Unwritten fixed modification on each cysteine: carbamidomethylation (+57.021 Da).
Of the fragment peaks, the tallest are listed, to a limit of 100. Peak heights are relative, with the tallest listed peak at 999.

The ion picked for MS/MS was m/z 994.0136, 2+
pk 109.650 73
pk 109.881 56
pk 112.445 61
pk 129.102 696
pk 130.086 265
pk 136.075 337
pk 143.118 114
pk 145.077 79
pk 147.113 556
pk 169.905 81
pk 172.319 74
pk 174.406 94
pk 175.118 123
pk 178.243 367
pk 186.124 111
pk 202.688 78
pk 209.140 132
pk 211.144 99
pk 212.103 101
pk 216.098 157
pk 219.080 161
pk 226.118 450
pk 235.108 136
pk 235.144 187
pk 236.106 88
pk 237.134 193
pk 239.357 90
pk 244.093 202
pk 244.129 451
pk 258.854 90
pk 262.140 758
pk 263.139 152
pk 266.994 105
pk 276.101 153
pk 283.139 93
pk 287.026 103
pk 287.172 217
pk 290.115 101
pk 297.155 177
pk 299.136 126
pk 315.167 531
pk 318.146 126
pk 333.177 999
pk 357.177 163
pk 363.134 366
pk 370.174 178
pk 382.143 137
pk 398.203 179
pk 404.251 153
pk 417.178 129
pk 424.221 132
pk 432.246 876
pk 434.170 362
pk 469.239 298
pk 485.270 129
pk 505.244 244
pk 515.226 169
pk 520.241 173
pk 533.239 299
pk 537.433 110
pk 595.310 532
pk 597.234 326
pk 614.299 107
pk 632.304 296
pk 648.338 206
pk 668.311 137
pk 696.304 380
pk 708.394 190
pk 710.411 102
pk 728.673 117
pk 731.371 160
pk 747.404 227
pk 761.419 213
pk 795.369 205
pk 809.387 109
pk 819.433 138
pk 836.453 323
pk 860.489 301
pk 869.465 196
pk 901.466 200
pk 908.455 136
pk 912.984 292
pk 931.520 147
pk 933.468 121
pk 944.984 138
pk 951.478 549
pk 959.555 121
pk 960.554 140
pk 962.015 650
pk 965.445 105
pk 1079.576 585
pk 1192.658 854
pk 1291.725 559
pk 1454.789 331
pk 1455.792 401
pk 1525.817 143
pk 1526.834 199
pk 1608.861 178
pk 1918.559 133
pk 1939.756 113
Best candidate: VSGAM(ox)AYVLKDQLYVADK
Assignment confidence: 0.99
Not ruled out: none
Mods: oxidation on M5
Bonds covered: 15 of 17
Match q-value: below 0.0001
Measured neutral mass: 1986.013 Da
Order not fixed by the main ion series: V1-G3
Marked peaks:
y3+	333.177
y4+	432.246
y10+	1192.658
y2+	262.140
y1-H2O+	129.102
parent-CH4SO++	962.015
y9+	1079.576
y11+	1291.725
y1+	147.113
y8+	951.478
y5+	595.310
b4+	315.167
b3+	244.129
b3-H2O+	226.118
y12+ isotope	1455.792
b7+	696.304
internal-SGAM(ox)	363.134
imm Y	136.075
y12+	1454.789
y7+	836.453
b6+	533.239
b6-CH4SO+	469.239
b7-CH4SO+	632.304
y1-NH3+	130.086
a6+	505.244
a4+	287.172
b8+	795.369
internal-DQ	244.093
y6+	708.394
internal-YV-CO	235.144
b5-CH4SO+	398.203
y14-CH4SO+	1608.861
b4-H2O+	297.155
internal-DQLY	520.241
b6-H2O+	515.226
internal-DQL	357.177
internal-AM(ox)	219.080
b8-CH4SO+	731.371
internal-SGA	216.098
internal-GAM(ox)	276.101
internal-YV	263.139
y13+	1525.817
y7-NH3+	819.433
a7+	668.311
internal-M(ox)AY	382.143
b9+	908.455
internal-AY	235.108
internal-LKDQ	485.270
y8-H2O+	933.468
internal-AM(ox)A	290.115

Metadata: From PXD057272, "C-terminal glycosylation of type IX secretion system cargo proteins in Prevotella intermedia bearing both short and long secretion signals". Sample origin: Prevotella intermedia ATCC 25611 = DSM 20706. Conditions of this sample: strain: ATCC 25611; medium: brain-heart infusion and tryptic soy broth with hemin, vitamin K and cysteine; time: 24 h growth. Enzyme used for proteolysis: trypsin. Spectrometer: Orbitrap Fusion Lumos.